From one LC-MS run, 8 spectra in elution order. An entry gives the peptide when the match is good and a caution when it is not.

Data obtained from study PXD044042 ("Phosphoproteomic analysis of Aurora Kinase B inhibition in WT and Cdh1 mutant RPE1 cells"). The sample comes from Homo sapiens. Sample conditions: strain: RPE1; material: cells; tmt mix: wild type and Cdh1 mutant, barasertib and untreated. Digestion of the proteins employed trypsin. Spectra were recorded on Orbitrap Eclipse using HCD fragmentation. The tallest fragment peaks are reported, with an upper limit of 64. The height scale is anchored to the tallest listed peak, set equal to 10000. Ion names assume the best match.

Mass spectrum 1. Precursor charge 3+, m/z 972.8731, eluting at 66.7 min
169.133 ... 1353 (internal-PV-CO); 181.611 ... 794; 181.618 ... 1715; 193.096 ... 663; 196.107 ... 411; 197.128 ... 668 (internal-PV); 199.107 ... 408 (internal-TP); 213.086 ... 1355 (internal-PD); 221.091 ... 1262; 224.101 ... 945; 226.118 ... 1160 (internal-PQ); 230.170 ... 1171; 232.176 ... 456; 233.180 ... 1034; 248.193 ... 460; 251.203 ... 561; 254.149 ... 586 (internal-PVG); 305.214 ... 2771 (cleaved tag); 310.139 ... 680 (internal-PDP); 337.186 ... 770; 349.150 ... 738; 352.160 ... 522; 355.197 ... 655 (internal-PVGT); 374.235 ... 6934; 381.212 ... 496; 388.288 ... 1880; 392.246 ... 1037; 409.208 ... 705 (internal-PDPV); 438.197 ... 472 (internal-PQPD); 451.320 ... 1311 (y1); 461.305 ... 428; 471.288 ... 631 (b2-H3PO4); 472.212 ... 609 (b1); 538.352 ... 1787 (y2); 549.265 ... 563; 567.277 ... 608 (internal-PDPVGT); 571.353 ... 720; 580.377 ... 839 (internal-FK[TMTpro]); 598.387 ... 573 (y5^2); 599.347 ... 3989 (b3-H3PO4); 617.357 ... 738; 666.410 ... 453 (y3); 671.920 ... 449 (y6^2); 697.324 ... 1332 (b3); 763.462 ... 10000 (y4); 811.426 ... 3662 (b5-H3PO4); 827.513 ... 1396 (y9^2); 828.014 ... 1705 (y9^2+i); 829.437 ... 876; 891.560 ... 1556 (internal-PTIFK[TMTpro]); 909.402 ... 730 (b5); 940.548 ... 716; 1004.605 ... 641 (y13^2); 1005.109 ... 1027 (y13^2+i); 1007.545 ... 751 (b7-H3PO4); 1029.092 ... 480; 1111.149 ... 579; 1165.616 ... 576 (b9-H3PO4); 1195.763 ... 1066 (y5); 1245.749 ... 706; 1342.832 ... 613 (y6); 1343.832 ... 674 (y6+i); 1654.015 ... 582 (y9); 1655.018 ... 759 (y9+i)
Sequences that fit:
* [TMTpro]-S[Phospho]PQPDPVGTPTIFK[TMTpro]PQSK[TMTpro], 0.99
Molecular formula: C111[13C]21H214N25[15N]6O39P
Calculated mass: 2915.5979 Da
Intensity explained: 64%
Observed mass: 2915.597 Da
Stretches of unproven order: P2-Q3, P4-D5, P6-T9, P10-I12

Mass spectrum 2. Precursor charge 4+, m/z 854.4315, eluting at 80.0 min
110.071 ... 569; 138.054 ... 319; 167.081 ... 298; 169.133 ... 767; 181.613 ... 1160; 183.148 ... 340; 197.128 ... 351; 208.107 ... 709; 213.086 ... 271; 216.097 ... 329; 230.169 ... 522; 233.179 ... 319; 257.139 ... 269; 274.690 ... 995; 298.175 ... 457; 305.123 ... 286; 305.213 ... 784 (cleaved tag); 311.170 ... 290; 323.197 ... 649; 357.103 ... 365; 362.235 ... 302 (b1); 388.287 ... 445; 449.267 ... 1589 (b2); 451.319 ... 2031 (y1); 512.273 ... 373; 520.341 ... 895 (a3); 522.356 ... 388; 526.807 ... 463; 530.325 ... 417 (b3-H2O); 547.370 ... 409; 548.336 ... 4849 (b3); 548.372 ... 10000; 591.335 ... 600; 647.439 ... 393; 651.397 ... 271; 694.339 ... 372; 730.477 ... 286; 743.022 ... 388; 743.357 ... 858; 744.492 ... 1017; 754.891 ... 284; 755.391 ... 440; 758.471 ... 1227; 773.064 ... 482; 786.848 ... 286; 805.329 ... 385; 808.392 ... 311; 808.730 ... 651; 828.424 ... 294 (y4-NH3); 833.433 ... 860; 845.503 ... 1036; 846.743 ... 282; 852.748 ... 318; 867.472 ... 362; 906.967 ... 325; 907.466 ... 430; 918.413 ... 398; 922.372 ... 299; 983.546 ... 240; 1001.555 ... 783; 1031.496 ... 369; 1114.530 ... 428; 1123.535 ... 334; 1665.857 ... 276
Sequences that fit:
* [TMTpro]-GSVTIY[Phospho]NNK[TMTpro]LSEM[Oxidation]ADLENLS[Phospho]K[TMTpro], 0.70
* [TMTpro]-GSVT[Phospho]IYNNK[TMTpro]LSEM[Oxidation]ADLENLS[Phospho]K[TMTpro], 0.10
* [TMTpro]-GSVTIYNNK[TMTpro]LS[Phospho]EM[Oxidation]ADLENLS[Phospho]K[TMTpro], 0.05
Same sequence; the site is what is uncertain.
Observed mass: 3413.697 Da

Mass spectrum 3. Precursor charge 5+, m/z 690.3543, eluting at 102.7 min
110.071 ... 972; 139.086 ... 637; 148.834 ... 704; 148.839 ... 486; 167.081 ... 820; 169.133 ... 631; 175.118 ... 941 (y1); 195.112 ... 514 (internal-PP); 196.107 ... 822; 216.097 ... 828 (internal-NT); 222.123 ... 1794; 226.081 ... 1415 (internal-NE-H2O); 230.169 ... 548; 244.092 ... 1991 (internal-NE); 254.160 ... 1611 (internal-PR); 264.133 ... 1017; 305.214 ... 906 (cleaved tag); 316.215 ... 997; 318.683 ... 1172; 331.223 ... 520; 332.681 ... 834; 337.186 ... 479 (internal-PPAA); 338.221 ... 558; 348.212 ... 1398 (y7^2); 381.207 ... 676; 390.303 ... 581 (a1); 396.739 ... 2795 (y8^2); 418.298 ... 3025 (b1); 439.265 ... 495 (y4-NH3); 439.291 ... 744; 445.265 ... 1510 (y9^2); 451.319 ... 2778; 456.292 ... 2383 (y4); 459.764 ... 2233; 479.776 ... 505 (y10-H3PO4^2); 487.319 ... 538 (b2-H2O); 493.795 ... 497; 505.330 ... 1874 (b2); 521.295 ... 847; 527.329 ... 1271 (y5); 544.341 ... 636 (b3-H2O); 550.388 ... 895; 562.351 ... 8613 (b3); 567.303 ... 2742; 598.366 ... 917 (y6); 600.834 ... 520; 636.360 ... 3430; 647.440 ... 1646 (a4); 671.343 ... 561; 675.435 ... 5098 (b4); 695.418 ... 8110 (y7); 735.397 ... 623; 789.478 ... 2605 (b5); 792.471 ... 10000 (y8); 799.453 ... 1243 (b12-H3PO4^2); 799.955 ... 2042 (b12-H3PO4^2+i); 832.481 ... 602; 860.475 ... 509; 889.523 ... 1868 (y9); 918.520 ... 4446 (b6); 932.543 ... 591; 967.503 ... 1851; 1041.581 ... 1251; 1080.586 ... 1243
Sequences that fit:
* [TMTpro]-LSGINEIPRPFS[Phospho]PPVTSNTS[Phospho]PPPAAPLAR, 0.85
Molecular formula: C142[13C]7H242N38[15N]2O49P2
Calculated mass: 3446.7325 Da
Intensity explained: 67%
Observed mass: 3446.735 Da
Stretches of unproven order: I7-S20, P26-A28

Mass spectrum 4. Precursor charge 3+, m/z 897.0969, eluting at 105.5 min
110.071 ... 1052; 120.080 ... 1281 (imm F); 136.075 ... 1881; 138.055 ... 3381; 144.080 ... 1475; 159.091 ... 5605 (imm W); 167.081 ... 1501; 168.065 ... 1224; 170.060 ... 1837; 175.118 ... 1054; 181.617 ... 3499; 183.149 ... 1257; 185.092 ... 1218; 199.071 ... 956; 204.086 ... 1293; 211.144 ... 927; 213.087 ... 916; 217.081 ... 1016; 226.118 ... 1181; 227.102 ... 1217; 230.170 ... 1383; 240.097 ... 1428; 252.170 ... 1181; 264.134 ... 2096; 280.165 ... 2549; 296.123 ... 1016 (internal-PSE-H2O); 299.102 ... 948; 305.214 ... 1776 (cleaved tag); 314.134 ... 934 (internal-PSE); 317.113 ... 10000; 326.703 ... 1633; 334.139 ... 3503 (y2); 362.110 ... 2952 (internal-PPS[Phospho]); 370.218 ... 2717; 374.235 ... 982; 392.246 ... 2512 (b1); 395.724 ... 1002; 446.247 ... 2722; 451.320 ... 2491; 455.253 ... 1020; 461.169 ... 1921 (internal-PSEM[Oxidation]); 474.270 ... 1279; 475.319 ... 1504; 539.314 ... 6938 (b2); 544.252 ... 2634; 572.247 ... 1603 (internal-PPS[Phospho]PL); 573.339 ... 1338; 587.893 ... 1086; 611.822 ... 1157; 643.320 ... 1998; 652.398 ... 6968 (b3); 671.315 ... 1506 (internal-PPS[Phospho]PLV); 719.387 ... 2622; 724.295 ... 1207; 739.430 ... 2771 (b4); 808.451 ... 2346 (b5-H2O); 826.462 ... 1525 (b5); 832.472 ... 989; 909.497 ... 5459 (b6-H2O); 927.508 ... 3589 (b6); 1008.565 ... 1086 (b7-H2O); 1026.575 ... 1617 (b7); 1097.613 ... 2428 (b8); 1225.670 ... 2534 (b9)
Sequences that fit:
* [TMTpro]-SFISSTVAQPSEM[Oxidation]PPS[Phospho]PLVWE, 0.90
* [TMTpro]-SFISSTVAQPS[Phospho]EM[Oxidation]PPSPLVWE, 0.10
Same sequence; the site is what is uncertain.
Molecular formula: C112[13C]7H183N24[15N]2O40PS
Calculated mass: 2688.2719 Da
Intensity explained: 45%
Observed mass: 2688.269 Da
Stretches of unproven order: P10-V19, W20-E21

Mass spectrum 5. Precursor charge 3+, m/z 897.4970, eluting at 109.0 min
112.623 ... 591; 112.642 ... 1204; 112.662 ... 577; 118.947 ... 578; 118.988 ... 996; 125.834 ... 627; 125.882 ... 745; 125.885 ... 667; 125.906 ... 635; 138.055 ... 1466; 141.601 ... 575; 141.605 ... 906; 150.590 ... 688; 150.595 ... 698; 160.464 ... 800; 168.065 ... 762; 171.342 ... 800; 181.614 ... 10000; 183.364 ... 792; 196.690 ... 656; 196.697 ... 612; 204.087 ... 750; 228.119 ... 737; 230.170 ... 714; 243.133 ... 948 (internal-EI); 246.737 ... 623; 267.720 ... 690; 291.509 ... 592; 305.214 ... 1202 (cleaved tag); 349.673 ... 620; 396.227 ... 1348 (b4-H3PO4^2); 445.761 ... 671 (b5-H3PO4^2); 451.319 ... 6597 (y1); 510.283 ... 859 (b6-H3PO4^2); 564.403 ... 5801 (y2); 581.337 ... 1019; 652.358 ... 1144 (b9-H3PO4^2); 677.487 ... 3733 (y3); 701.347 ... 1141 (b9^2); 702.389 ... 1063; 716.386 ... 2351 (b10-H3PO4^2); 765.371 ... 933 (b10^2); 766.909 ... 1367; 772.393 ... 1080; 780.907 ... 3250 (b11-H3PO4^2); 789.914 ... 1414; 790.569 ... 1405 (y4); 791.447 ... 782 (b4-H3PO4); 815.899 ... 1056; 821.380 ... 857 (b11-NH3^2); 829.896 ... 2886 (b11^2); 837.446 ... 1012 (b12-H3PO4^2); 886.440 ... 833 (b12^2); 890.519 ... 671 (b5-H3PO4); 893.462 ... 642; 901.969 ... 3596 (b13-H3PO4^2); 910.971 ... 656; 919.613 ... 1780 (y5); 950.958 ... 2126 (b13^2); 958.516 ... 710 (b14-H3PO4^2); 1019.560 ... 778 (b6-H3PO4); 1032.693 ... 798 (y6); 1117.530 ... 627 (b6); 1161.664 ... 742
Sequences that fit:
* [TMTpro]-FRNS[Phospho]VEGLNQEIEIIIK[TMTpro], 0.99
Molecular formula: C105[13C]14H199N26[15N]4O37P
Calculated mass: 2689.4701 Da
Intensity explained: 56%
Observed mass: 2689.469 Da
Stretches of unproven order: F1-E6, G7-N9

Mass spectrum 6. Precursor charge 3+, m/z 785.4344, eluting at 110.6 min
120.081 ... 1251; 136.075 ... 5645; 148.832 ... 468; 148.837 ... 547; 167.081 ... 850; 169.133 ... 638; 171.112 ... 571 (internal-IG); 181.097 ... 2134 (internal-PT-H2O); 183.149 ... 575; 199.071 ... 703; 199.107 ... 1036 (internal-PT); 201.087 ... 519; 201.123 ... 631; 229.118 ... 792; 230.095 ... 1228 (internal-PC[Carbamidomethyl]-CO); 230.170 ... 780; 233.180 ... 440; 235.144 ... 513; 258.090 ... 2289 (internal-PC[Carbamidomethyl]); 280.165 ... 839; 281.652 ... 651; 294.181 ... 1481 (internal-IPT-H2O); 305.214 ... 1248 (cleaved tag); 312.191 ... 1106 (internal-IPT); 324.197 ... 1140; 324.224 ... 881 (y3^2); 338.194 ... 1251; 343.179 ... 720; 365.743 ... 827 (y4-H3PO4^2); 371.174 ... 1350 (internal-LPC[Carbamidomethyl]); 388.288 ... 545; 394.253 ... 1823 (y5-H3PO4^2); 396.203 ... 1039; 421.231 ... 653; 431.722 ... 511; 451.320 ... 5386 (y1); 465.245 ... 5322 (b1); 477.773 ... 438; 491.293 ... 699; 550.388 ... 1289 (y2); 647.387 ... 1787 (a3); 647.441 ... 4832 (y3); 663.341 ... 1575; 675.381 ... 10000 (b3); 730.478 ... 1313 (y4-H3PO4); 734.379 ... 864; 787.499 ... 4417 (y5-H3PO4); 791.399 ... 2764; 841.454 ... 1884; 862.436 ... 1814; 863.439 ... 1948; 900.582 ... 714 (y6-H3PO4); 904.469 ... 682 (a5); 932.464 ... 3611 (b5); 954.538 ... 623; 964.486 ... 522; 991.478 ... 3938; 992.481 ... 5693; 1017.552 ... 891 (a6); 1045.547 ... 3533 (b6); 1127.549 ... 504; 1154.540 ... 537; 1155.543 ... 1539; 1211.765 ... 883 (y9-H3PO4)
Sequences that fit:
* [TMTpro]-C[Carbamidomethyl]PLPC[Carbamidomethyl]IPTLIGT[Phospho]PVK[TMTpro], 0.99
Molecular formula: C91[13C]14H179N20[15N]4O29PS2
Calculated mass: 2353.2800 Da
Intensity explained: 56%
Observed mass: 2353.281 Da
Stretches of unproven order: P2-L3, P4-C5, P7-T12

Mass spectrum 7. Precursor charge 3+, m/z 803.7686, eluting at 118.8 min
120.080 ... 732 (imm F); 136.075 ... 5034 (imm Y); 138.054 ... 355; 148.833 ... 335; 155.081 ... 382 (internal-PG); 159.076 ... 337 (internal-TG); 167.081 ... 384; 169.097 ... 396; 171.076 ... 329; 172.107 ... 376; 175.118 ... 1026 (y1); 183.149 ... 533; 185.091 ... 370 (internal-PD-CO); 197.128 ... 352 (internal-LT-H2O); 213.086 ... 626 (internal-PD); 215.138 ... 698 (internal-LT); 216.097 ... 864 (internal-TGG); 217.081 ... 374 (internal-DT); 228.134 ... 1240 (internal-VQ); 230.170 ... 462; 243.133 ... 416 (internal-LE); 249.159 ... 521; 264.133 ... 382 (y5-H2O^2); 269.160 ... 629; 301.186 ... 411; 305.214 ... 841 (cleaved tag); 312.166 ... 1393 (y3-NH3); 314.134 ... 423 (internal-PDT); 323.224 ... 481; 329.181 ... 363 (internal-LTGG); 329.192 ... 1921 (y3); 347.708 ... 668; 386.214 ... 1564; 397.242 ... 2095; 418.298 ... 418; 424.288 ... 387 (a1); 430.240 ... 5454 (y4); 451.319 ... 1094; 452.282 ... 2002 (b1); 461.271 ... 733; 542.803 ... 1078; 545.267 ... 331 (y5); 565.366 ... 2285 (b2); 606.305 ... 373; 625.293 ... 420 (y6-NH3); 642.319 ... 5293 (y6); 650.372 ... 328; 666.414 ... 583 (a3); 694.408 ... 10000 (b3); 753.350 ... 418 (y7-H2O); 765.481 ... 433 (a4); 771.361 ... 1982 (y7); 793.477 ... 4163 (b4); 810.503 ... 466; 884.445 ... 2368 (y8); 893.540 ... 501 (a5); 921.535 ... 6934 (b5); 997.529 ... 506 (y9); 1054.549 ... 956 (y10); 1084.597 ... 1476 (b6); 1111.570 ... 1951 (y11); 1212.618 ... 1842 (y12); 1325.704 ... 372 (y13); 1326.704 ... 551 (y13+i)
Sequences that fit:
* [TMTpro]-FLEVQYLTGGLIEPDTPGR, 0.99
Molecular formula: C104[13C]7H174N24[15N]2O33
Calculated mass: 2408.2912 Da
Intensity explained: 83%
Observed mass: 2408.284 Da
Stretches of unproven order: P17-G18

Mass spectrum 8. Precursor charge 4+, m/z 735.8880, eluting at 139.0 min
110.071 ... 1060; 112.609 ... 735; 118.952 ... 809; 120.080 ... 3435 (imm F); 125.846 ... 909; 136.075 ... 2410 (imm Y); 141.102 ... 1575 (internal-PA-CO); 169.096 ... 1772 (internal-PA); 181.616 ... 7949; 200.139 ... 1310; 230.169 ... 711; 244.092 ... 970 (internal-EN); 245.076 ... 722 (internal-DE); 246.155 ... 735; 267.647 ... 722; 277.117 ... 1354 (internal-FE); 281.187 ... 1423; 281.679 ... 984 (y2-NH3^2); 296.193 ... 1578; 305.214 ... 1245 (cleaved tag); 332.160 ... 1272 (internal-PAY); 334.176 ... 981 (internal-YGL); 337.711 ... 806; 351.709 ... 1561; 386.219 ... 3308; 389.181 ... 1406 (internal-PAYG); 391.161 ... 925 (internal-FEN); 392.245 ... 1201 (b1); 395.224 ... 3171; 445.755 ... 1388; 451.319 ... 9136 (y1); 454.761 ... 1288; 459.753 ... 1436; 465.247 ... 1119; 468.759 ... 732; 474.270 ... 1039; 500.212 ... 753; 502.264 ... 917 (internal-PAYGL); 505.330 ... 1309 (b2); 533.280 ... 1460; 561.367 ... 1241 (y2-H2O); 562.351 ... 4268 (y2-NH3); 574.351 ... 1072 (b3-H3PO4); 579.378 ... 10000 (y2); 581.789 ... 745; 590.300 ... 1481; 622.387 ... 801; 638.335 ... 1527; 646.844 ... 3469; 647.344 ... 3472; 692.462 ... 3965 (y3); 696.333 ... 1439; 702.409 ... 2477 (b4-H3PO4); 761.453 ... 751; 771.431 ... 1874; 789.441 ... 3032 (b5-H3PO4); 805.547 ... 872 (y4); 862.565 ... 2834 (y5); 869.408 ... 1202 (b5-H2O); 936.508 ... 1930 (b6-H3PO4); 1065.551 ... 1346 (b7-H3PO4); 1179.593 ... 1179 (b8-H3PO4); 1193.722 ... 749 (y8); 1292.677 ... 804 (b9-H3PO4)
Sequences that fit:
* [TMTpro]-SLS[Phospho]QSFENLLDEPAYGLIQK[TMTpro], 0.98
Molecular formula: C117[13C]14H209N26[15N]4O43P
Calculated mass: 2939.5179 Da
Intensity explained: 57%
Observed mass: 2939.523 Da
Stretches of unproven order: S3-E12, P13-Y15